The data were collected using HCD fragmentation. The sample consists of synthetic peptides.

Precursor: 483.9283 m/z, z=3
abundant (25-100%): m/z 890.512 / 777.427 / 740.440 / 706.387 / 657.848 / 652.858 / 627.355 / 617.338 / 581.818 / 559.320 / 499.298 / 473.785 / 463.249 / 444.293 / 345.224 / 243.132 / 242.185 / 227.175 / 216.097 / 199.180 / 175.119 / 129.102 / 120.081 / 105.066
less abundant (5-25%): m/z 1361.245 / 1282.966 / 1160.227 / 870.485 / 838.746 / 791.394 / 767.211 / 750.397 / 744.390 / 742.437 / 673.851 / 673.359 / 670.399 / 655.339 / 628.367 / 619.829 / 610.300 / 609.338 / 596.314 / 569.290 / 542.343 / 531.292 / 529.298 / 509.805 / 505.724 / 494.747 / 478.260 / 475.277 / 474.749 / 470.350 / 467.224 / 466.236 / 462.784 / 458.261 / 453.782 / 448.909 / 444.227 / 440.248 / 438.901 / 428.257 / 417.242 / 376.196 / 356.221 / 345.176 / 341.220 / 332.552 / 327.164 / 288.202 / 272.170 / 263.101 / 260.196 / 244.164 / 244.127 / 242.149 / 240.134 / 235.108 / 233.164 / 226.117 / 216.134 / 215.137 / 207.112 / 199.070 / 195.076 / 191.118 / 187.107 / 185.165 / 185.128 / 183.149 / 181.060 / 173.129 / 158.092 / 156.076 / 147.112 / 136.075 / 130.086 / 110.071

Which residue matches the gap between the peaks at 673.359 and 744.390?
Delta = 71.031; match: alanine (A) (residue mass 71.037).

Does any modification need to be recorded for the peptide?
No, none.

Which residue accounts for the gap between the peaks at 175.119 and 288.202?
The gap equals 113.083 and corresponds to leucine or isoleucine (L/I), which has a residue mass of 113.084.

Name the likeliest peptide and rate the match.
SQTDKLAFDVGLR (99%)

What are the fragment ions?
{"120.081": "immonium F", "158.092": "y1-17", "175.119": "y1", "199.070": "b2-17", "216.097": "b2", "288.202": "y2", "327.164": "TDK-18 internal", "345.176": "TDK internal", "345.224": "y3", "444.293": "y4", "458.261": "TDKL internal", "478.260": "prec-17^3", "494.747": "b9-18^2", "509.805": "y9^2", "559.320": "y5", "609.338": "y11-17^2", "655.339": "b6-18", "673.359": "b6", "706.387": "y6", "744.390": "b7", "777.427": "y7", "890.512": "y8"}

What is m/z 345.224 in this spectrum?
m/z 345.224 is y3: the last 3 residues (GLR), charge 1+.